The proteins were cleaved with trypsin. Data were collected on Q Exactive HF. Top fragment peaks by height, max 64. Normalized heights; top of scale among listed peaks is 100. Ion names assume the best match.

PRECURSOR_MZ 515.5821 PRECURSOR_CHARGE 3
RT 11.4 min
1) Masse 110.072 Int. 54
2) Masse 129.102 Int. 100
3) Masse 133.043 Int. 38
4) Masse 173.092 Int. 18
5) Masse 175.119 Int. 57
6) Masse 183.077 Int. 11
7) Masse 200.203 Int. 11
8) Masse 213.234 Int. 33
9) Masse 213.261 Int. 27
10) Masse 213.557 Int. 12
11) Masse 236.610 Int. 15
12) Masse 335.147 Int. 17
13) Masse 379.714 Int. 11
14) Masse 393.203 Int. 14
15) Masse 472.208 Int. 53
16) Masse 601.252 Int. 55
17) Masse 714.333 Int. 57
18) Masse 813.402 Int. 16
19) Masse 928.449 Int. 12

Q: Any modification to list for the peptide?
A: Yes, it is modified: carbamidomethylation on C3 and carbamidomethylation on C11.

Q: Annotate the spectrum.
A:
| m/z | ion |
|---|---|
| 110.072 | imm(H) |
| 133.043 | imm(C(cam)) |
| 173.092 | a2 |
| 175.119 | y1 |
| 183.077 | b2-18 |
| 236.610 | y3(2+) |
| 335.147 | y2 |
| 472.208 | y3 |
| 601.252 | y4 |
| 714.333 | y5 |
| 813.402 | y6 |

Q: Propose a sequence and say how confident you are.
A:
  EAC(cam)KKDVLEHC(cam)R, probability 99%

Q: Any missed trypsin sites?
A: Missed cleavages: 2; C-terminal to K4 and K5.

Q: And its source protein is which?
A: Golgi apparatus protein 1 (DPMN_176570, A0A9D4EBJ9), residues 786 to 797 (not unique: other genes encoding it, 1).

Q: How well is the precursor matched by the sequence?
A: Error +0.6 ppm vs. calculated m/z 515.5818.